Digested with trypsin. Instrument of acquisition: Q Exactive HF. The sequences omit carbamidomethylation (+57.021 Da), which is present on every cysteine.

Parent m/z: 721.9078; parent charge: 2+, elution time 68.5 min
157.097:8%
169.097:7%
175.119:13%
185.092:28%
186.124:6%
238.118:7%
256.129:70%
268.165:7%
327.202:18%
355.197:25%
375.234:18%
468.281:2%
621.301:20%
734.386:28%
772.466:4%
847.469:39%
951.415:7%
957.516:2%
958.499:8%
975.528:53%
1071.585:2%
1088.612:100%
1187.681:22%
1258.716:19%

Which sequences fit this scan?
- SPAVLQLIMDSLR, probability 99%

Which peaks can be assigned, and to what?
175.119	y1
375.234	y3
621.301	y5
734.386	y6
847.469	y7
975.528	y8
1088.612	y9
1187.681	y10
1258.716	y11
185.092	b2
256.129	b3
355.197	b4
468.281	b5
957.516	y8-H2O
958.499	y8-NH3
1071.585	y9-NH3
238.118	b3-H2O
157.097	a2
327.202	a4
169.097	internal PA
268.165	internal PAV

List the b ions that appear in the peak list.
b2, b3, b4 and b5.

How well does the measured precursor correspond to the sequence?
Theoretical m/z 721.9054; mass error +3.3 ppm.